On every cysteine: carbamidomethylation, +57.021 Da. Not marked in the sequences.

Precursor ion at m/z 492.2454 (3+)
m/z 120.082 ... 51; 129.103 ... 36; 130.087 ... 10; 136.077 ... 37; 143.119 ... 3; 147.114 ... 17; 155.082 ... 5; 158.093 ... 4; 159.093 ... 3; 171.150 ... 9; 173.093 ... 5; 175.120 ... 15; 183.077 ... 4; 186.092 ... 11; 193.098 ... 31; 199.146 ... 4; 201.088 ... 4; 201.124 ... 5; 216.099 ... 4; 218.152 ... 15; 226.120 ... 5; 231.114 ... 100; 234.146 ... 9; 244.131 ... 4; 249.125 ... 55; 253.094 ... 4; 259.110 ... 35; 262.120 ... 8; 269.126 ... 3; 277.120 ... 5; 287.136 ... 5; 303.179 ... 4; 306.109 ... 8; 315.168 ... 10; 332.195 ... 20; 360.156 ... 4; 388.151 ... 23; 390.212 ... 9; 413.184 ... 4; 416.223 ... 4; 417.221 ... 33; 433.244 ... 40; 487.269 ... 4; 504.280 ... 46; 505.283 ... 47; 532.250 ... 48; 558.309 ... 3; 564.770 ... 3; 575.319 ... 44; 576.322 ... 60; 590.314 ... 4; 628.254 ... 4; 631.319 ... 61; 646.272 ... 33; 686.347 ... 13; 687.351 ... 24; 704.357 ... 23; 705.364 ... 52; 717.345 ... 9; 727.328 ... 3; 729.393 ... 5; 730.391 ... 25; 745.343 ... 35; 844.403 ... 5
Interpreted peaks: y1 +R 175.120; y2 +Q 303.179; y3 +N 417.221; y4 +D 532.250; y5 +V 631.319; y6 +V 730.391; b2 +KD 244.131; b6 646.272; b7 +V 745.343; b8 +V 844.403; y1-NH3 158.093; b2-H2O 226.120; b6-H2O 628.254; b7-H2O 727.328; a7 717.345
Proposed sequence: KDGSEEVVVDNQR [99%]
Molecular formula: C59H99N19O25
Theoretical neutral mass: 1473.7059 Da
Intensity explained: 24%
Observed mass: 1473.714 Da
Residues the ladder does not order: K1-D2, G3-E6

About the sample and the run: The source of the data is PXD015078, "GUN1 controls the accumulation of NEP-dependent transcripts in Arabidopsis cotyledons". The sample material stems from Arabidopsis thaliana. Conditions of this sample: strain: Col-0; genotype: wild type; material: seedlings (cotyledons); treatment: lincomycin; time: 6 days after sowing; extract: soluble protein fraction. Digestion of the proteins employed trypsin. The measurements were made on Q Exactive.